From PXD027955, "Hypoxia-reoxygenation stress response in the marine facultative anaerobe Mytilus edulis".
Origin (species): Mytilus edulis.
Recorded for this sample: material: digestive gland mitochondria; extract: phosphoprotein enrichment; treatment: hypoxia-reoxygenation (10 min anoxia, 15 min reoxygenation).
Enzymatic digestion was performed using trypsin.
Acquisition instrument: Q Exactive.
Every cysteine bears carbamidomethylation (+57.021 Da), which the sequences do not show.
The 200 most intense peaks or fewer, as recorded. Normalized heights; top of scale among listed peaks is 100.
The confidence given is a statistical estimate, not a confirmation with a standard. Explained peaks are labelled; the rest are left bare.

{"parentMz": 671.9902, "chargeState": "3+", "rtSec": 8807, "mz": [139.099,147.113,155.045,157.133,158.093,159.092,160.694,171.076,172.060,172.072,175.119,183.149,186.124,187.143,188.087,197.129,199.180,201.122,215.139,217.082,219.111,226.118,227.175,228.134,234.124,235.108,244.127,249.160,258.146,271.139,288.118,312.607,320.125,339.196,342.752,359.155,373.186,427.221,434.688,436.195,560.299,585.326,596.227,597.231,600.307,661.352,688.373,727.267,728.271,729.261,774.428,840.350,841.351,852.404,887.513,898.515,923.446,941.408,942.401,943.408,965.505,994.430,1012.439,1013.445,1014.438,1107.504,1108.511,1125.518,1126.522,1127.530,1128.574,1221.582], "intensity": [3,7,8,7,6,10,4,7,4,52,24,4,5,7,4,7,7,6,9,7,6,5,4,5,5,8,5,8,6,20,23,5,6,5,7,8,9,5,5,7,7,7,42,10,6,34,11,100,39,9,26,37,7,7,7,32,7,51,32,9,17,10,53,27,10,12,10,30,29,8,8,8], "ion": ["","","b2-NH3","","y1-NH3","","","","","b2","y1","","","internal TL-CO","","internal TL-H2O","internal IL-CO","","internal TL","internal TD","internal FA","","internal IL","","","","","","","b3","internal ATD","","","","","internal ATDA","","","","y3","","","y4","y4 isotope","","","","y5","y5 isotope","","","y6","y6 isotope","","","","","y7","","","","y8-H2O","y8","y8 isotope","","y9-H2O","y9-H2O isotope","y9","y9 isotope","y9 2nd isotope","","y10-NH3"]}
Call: GNVFATDAILATLMCCTR
Assignment confidence: 99%
Chemical formula: C84H140N24O27S3
Theoretical neutral mass: 2012.9482 Da
Error: +0.3 ppm
Share of listed intensity explained: 64%
Bond coverage: 10 of 17
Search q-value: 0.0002
Observed mass: 2012.949 Da
Order taken from the database: G1-N2, F4-I9, C16-T17